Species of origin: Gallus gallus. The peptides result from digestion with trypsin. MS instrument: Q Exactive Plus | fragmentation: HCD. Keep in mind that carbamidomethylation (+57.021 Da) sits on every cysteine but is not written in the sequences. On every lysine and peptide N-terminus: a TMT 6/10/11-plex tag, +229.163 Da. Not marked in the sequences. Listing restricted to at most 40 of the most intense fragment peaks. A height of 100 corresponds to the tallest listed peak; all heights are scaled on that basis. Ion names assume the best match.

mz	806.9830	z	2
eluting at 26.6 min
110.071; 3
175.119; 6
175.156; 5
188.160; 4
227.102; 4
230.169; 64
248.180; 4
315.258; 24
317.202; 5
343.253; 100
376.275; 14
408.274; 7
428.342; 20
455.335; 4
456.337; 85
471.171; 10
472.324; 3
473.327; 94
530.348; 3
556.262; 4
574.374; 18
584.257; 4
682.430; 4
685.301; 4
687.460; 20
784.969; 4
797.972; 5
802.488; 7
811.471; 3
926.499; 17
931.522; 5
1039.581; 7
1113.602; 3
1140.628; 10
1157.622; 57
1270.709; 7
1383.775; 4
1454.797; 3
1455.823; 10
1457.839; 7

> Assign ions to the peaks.
  376.275 y1 +K
  473.327 y2 +P
  574.374 y3 +T
  687.460 y4 +I
  802.488 y5 +D
  931.522 y6 +E
  1157.622 y8 +PE
  1270.709 y9 +I
  343.253 b1 +L
  456.337 b2 +I
  682.430 b4 +PE
  811.471 b5 +E
  926.499 b6 +D
  1039.581 b7 +I
  1140.628 b8 +T
  315.258 a1
  428.342 a2
  797.972 prec-H2O²⁺
  227.102 int PE
  471.171 int PEED
  584.257 int PEEDI
  685.301 int PEEDIT
  230.169 tag ion

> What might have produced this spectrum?
#1 LIPEEDITPK 99%

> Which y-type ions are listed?
y1, y2, y3, y4, y5, y6, y8 and y9.